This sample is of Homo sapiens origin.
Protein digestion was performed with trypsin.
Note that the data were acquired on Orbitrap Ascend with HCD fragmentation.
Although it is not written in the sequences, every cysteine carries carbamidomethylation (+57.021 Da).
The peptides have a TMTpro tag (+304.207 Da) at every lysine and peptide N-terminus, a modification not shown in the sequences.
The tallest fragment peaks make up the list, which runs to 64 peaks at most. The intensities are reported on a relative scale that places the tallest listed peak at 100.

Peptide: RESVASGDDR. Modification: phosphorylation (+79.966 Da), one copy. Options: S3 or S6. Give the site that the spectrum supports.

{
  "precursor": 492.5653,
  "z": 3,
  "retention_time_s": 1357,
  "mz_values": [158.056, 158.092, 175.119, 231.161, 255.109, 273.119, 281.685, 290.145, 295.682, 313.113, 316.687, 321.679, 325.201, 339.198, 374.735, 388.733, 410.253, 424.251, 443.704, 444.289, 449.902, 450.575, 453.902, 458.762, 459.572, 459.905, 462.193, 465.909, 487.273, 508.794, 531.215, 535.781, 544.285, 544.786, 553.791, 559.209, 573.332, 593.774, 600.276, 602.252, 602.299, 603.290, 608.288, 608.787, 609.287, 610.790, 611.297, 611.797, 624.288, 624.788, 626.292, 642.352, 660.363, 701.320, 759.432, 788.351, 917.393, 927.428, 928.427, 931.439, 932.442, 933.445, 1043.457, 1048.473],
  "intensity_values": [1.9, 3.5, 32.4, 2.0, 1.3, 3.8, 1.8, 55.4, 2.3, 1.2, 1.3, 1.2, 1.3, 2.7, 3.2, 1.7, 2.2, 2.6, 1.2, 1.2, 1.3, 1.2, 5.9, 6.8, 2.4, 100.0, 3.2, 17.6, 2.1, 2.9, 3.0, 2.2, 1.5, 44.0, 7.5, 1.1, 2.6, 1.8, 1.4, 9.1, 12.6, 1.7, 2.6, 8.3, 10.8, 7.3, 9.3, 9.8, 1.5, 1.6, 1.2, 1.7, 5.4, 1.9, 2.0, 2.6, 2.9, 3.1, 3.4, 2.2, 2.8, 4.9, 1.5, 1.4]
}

Modification at S6 explains b3++ at 339.198, b4++ at 388.733 and b5++ at 424.251; modification at S3 does not. Modification site S6, peptide RESVAS[Phospho]GDDR.

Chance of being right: 0.99
Marked peaks:
y1-NH3: 158.09
y1: 175.12
b1++: 231.16
y2-NH3: 273.12
y2: 290.15
b2++: 295.68
b3++: 339.20
b4++: 388.73
b5++: 424.25
b6-H3PO4++: 458.76
precursor-H3PO4+++: 459.91
y4: 462.19
b7-H3PO4++: 487.27
y5-H3PO4: 531.22
b8-H3PO4++: 544.79
b2-NH3: 573.33
b8++: 593.77
y6-H3PO4: 602.25
b9-H3PO4++: 602.30
b3-NH3: 660.36
y7-H3PO4: 701.32
b4-NH3: 759.43
y8-H3PO4: 788.35
y9-H3PO4: 917.39